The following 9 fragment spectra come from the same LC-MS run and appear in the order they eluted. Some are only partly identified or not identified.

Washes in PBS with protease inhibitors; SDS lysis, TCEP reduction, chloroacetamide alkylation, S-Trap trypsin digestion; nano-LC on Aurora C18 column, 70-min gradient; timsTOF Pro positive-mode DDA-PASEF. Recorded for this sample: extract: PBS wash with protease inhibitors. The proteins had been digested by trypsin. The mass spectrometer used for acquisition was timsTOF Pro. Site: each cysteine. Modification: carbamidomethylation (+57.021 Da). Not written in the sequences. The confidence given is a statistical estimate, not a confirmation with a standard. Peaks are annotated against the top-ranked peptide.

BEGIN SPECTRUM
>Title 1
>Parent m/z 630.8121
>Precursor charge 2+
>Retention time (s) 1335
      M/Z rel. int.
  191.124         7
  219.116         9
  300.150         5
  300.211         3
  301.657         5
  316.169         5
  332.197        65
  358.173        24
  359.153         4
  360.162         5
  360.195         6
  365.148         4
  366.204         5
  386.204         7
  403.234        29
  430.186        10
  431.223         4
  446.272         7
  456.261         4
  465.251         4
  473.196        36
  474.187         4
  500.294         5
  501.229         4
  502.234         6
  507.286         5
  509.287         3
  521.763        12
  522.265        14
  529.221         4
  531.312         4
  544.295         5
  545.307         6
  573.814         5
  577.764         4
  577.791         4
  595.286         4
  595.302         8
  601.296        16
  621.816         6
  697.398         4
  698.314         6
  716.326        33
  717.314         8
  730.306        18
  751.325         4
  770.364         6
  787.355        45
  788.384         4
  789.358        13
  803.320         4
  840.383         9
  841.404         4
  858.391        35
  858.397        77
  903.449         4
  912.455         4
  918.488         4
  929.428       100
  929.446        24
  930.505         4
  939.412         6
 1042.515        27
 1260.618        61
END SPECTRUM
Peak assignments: 358.173 y(4), 473.196 y(5) +D, 601.296 y(6) +K, 716.326 y(7) +D, 787.355 y(8) +A, 858.397 y(9) +A, 929.428 y(10) +A, 1042.515 y(11) +L, 521.763 y(11)^2, 595.302 y(12)^2 +F, 219.116 b(2) +AF, 332.197 b(3) +L, 403.234 b(4) +A, 545.307 b(6) +AA, 903.449 b(9) +DKD, 698.314 y(7)-H2O, 840.383 y(9)-H2O, 456.261 b(5)-H2O, 386.204 b(8)-NH3^2, 621.816 precursor-H2O^2, 1260.618 precursor, 522.265 y(11)^2 M+1
Sequence: AFLAAADKDGD[-18.0106]GK, 85%
Modifications: dehydration on D11
Chemical formula: C55H85N15O19
Precursor neutral mass: 1259.610 Da

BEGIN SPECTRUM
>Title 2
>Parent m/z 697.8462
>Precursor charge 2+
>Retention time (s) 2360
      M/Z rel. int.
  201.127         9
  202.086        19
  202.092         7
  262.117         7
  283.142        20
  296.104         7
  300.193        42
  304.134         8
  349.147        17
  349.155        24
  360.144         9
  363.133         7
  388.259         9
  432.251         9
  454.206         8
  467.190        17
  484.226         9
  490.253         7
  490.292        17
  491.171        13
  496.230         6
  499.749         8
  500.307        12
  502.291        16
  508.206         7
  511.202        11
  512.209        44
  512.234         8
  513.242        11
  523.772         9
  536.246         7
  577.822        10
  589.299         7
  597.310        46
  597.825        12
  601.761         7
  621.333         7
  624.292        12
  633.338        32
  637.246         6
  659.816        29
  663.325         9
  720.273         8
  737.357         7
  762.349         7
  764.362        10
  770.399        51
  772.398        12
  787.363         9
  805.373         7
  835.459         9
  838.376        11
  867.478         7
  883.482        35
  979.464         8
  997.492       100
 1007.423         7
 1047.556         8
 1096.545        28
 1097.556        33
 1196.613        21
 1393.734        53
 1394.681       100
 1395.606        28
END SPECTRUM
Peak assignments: 388.259 y(3) +QLK, 502.291 y(4) +N, 633.338 y(5) +M, 770.399 y(6) +H, 883.482 y(7) +L, 523.772 y(8)^2 +Y, 597.310 y(9)^2 +F, 202.086 b(2) +SN, 349.147 b(3) +F, 512.209 b(4) +Y, 762.349 b(6) +LH, 1007.423 b(8) +MN, 1394.681 precursor, 496.230 int LHMN, 511.202 int HMNQ
Sequence: SNFYLHMNQLK, 99%
Modifications: none
Chemical formula: C63H95N17O17S
Precursor neutral mass: 1393.678 Da

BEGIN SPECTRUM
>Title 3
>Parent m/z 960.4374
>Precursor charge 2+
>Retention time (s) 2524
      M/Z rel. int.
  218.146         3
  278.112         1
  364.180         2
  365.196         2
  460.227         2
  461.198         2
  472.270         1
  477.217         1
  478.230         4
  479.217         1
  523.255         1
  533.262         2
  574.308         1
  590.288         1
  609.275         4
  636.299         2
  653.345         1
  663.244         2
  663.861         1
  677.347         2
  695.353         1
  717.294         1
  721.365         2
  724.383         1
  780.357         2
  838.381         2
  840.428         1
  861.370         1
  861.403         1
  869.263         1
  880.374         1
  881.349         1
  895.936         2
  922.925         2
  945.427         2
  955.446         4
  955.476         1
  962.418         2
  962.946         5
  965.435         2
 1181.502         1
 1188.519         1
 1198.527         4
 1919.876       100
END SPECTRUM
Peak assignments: none made
Sequence: none found
Precursor neutral mass: 1918.860 Da

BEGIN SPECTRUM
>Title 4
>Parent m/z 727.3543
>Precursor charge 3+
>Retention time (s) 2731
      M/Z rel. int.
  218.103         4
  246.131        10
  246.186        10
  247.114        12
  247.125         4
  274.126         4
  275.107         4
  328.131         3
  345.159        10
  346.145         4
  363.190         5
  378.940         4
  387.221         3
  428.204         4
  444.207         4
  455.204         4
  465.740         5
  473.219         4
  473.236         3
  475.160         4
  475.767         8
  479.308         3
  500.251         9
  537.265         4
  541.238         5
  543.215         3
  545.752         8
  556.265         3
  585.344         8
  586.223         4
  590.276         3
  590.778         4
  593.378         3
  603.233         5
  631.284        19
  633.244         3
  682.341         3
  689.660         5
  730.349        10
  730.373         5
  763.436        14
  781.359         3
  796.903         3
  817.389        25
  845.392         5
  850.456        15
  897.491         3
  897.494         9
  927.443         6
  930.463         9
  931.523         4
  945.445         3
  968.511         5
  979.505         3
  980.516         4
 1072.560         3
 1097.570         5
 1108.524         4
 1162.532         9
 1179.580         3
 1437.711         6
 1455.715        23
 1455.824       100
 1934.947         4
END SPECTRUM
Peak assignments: 363.190 y(3) +SEK, 500.251 y(4) +H, 631.284 y(5) +M, 817.389 y(7) +SV, 930.463 y(8) +L, 465.740 y(8)^2, 1072.560 y(10) +AA, 796.903 y(14)^2, 1934.947 y(17) +DNI, 475.160 b(4), 730.349 b(6) +IK[+14.0157], 945.445 b(8) +NT, 473.219 b(8)^2, 1108.524 b(9) +Y, 590.276 b(10)^2 +A, 682.341 b(12)^2 +AL, 927.443 b(8)-H2O, 545.752 b(9)-H2O^2, 1162.532 b(10)-NH3, 455.204 int SVMH
Sequence: NMDNIK[+14.0157]NTYAALSVMHSEK, 85%
Modifications: methylation on K6
Chemical formula: C92H150N26O31S2
Precursor neutral mass: 2179.041 Da

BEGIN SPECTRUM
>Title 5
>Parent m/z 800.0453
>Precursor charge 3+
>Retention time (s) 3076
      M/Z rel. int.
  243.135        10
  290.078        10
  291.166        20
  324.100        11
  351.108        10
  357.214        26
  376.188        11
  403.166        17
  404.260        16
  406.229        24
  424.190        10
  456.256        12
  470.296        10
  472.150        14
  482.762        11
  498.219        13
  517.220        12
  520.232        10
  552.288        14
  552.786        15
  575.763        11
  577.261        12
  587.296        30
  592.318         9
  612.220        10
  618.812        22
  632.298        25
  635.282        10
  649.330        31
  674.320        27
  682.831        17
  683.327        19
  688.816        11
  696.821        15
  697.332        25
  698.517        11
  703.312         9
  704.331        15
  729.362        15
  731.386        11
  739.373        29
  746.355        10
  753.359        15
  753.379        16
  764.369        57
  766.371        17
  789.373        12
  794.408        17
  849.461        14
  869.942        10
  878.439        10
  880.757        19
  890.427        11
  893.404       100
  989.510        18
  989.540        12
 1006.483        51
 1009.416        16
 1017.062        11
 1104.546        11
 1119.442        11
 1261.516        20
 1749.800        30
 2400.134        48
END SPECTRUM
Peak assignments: 291.166 y(3) +GSK, 592.318 y(6) +GML, 649.330 y(7) +G, 764.369 y(8) +N[+0.9840], 893.404 y(9) +E, 1006.483 y(10) +I, 357.214 b(3) +VKE, 470.296 b(4) +I, 989.540 b(9), 552.288 b(10)^2 +N, 632.298 b(11)^2 +C, 696.821 b(12)^2 +E, 753.379 b(13)^2 +I, 1749.800 b(15) +EN[+0.9840], 746.355 y(8)-H2O, 376.188 int DFL, 403.166 int CEI, 552.786 b(10)^2 M+1
Sequence: VKEIGSDFLNCEIEN[+0.9840]GGMLGSK, 99%
Modifications: deamidation on N15
Chemical formula: C101H164N26O37S2
Precursor neutral mass: 2397.114 Da

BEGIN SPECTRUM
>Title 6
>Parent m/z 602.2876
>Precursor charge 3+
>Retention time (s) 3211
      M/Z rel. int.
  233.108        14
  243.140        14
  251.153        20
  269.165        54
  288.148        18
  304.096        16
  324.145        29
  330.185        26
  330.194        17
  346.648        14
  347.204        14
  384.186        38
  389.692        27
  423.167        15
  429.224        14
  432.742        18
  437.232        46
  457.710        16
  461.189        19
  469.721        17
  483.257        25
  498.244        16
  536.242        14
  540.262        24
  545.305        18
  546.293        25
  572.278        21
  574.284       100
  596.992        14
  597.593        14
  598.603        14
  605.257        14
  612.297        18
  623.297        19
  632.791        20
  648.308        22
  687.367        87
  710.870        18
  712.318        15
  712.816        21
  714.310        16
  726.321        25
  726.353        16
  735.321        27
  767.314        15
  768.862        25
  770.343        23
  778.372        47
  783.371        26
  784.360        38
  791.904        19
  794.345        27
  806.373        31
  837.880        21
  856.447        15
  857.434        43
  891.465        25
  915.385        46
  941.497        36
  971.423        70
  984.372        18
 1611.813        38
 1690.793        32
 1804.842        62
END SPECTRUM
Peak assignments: 269.165 y(2) +IH, 384.186 y(3) +D, 483.257 y(4) +V, 612.297 y(5) +E, 726.353 y(6) +N, 783.371 y(7) +G, 457.710 y(8)^2 +M, 971.423 y(9) +G, 251.153 b(2) +IH, 437.232 b(3) +W, 574.284 b(4) +H, 687.367 b(5) +L, 891.465 b(7) +FG, 540.262 b(9)^2 +MG, 768.862 b(13)^2, 837.880 y(14)-NH3^2, 546.293 a(4)
Sequence: IHWHLFGMGNEVDIH, 99%
Modifications: none
Chemical formula: C83H117N23O21S
Precursor neutral mass: 1803.841 Da

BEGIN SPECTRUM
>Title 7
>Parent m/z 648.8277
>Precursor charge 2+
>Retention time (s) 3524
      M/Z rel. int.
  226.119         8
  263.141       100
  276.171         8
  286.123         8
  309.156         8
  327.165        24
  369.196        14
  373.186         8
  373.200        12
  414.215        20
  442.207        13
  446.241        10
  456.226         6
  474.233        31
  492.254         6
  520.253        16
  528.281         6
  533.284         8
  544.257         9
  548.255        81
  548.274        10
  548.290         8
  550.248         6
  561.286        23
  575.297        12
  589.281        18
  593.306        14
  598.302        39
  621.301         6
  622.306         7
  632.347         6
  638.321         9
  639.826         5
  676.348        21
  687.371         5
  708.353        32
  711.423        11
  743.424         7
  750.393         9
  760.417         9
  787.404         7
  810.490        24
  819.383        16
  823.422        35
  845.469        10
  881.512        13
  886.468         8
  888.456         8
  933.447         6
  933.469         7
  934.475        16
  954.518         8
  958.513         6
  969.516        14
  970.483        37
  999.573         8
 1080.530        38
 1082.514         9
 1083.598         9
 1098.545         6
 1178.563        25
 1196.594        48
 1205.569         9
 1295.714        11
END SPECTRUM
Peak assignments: 263.141 y(2) +PF, 548.255 y(5) +PGM, 676.348 y(6) +K, 823.422 y(7) +F, 970.483 y(8) +F, 1098.545 y(9) +Q, 598.302 y(10)^2 +P, 327.165 b(3) +TPQ, 474.233 b(4) +F, 621.301 b(5) +F, 1178.563 y(10)-NH3, 309.156 b(3)-H2O, 456.226 b(4)-H2O, 446.241 a(4), 593.306 a(5), 639.826 precursor-H2O^2, 226.119 int PQ, 276.171 int FK, 286.123 int PGM, 373.186 int PQF, 414.215 int KPGM, 520.253 int PQFF
Sequence: TPQFFKPGMPF, 99%
Modifications: none
Chemical formula: C64H89N13O14S
Precursor neutral mass: 1295.641 Da

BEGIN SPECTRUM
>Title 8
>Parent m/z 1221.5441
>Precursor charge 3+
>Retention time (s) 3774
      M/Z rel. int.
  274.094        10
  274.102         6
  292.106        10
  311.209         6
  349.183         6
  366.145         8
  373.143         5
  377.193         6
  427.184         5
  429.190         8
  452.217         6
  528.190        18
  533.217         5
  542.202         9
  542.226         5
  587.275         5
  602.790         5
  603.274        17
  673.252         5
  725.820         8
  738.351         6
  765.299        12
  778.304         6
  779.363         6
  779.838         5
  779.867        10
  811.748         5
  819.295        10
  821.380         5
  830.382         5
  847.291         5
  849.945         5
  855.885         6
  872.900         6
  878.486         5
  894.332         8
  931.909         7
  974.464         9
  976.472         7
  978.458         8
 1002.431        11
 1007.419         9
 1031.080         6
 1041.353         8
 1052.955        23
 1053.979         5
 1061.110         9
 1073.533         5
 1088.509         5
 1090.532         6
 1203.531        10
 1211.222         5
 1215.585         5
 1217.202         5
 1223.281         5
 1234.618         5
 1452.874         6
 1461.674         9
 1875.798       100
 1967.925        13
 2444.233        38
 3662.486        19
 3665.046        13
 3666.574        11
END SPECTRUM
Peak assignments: 765.299 y(7), 894.332 y(8) +E, 1007.419 y(9) +L, 1203.531 y(11) +PV, 1875.798 y(17), 1002.431 y(18)^2 +Q
Sequence: LGLGIDDDDSVVEEISQPAEEDMPVLEGDDDTSR with an M+2 precursor, 60%
Precursor neutral mass: 3661.610 Da (M+2 peak)

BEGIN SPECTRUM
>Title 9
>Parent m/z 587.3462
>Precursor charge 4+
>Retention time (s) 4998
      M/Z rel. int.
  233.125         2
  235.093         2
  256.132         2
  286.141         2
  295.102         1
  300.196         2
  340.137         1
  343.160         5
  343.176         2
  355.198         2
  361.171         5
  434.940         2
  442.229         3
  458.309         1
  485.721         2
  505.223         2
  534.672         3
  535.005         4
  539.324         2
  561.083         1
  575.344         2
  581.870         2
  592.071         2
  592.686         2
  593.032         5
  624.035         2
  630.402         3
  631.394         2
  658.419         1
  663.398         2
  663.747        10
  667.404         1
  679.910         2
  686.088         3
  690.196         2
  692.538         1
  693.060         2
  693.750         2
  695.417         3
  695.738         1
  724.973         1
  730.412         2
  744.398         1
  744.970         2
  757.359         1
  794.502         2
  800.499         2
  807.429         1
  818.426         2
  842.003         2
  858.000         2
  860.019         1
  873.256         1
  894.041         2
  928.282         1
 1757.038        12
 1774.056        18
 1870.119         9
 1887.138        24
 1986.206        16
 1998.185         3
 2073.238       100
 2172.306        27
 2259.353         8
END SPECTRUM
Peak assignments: none made
Sequence: no reliable match
Precursor neutral mass: 2345.356 Da